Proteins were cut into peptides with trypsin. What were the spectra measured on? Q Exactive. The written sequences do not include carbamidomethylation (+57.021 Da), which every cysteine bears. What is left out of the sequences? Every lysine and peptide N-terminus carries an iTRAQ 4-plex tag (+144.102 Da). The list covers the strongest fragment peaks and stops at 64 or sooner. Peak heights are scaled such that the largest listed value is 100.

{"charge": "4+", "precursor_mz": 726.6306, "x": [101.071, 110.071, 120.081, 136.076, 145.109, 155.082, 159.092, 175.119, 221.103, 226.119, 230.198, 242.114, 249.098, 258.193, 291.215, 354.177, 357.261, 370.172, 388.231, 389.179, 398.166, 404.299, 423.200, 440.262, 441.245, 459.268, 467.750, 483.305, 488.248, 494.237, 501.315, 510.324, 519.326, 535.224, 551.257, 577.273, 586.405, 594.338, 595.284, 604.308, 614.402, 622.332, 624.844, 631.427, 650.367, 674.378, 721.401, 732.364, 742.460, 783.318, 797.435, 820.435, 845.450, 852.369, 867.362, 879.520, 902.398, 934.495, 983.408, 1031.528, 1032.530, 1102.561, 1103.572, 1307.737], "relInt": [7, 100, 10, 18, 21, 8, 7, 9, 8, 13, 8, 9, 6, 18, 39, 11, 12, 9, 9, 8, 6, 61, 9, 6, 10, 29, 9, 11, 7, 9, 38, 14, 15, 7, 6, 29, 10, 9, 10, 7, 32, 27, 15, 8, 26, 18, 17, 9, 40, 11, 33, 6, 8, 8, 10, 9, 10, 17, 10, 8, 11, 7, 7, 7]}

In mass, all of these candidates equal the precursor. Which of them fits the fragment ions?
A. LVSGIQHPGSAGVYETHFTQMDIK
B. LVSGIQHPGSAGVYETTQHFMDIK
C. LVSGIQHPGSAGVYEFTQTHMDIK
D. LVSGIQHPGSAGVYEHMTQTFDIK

It is B, LVSGIQHPGSAGVYETTQHFMDIK. Matching b and y ions: 14 for A, 17 for B, 14 for C and 13 for D.

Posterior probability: 0.99
Fragment annotation:
ion	m/z
imm H	110.071
y2	404.299
b6	742.460
y1	291.215
b4	501.315
y5	797.435
b5	614.402
y4	650.367
whole tag	145.109
b13²⁺	674.378
b1	258.193
imm Y	136.076
y6	934.495
b12²⁺	624.844
y3	519.326
b2	357.261
b4-H2O	483.305
imm F	120.081
a5	586.405
PGSAG internal	370.172
PGS internal	242.114
y6²⁺	467.750
b7	879.520
a1	230.198
PG internal	155.082
imm Q	101.071
b7²⁺	440.262
b15²⁺	820.435